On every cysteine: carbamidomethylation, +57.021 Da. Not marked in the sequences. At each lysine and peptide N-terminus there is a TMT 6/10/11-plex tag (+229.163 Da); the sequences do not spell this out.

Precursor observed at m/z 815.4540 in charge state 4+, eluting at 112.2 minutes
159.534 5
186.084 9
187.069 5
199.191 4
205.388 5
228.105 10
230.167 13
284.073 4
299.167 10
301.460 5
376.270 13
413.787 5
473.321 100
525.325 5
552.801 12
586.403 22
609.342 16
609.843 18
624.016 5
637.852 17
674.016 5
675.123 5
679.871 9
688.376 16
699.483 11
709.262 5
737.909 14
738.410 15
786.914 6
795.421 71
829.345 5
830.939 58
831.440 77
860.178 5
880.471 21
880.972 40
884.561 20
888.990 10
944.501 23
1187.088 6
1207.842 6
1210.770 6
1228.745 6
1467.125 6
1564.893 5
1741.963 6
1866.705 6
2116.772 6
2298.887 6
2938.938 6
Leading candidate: CKEEVLGTVDAVQMLSGVGQLLPK [near certain]
Mods: only the fixed ones; Formula: C135[13C]12H251N32[15N]3O42S2; Precursor error: -14.3 ppm; Explained intensity: 79%; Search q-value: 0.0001; Measured neutral mass: 3257.787 Da; Residues the ladder does not order: C1-V5, M14-V18, G19-Q20
Assigned peaks: 186.084 = internal GQ, 187.069 = internal DA, 230.167 = intact tag, 299.167 = internal AVQ, 376.270 = y1, 473.321 = y2, 552.801 = b5^2, 586.403 = y3, 609.342 = b6^2, 609.843 = b6^2 iso1, 637.852 = b7^2, 688.376 = b8^2, 699.483 = y4, 737.909 = b9^2, 738.410 = b9^2 iso1, 786.914 = b10-NH3^2, 795.421 = b10^2, 830.939 = b11^2, 831.440 = b11^2 iso1, 880.471 = b12^2, 880.972 = b12^2 iso1, 884.561 = y6, 944.501 = b13^2

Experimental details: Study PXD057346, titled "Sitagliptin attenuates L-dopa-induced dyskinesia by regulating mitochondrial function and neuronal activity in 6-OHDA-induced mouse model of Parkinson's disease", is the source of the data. The sample under study is from Mus musculus. Sample details: run type: fraction series; material: striatum; mixed conditions: vehicle + L-dopa and sitagliptin + L-dopa; fraction: fraction 01. Cleaved with trypsin. For these measurements the instrument was Orbitrap Exploris 240 and fragmentation was done by HCD.